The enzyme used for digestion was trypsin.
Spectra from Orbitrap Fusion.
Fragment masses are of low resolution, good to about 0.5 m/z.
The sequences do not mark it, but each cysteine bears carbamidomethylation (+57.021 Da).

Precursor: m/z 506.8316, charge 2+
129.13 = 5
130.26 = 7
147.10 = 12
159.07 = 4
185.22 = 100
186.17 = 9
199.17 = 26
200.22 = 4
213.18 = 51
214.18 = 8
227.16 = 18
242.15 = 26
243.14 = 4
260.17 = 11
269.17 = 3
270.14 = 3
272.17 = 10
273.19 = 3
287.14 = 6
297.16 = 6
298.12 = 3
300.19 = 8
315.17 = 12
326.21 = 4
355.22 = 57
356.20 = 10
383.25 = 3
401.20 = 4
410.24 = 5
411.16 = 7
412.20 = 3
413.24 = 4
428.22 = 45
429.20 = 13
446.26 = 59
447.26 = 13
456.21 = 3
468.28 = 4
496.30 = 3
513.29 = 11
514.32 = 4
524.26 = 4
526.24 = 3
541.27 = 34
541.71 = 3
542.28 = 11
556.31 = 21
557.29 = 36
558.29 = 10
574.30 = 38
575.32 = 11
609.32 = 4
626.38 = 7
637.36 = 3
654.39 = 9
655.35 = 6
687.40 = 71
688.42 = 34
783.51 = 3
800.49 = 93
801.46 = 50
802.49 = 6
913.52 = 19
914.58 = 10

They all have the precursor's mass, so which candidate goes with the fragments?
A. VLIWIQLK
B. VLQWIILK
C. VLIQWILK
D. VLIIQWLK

Answer D: VLIIQWLK.

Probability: 0.99
Identified fragments: {"y1": 147.10, "y2": 260.17, "y3": 446.26, "y4": 574.30, "y5": 687.40, "y6": 800.49, "y7": 913.52, "b2": 213.18, "b3": 326.21, "y1-H2O": 129.13, "y2-H2O": 242.15, "y3-H2O": 428.22, "y4-H2O": 556.31, "y4-NH3": 557.29, "y6-NH3": 783.51, "a2": 185.22, "immonium W": 159.07, "y3 iso1": 447.26, "y4-NH3 iso1": 558.29, "y4 iso1": 575.32, "y5 iso1": 688.42, "y6 iso1": 801.46, "y7 iso1": 914.58}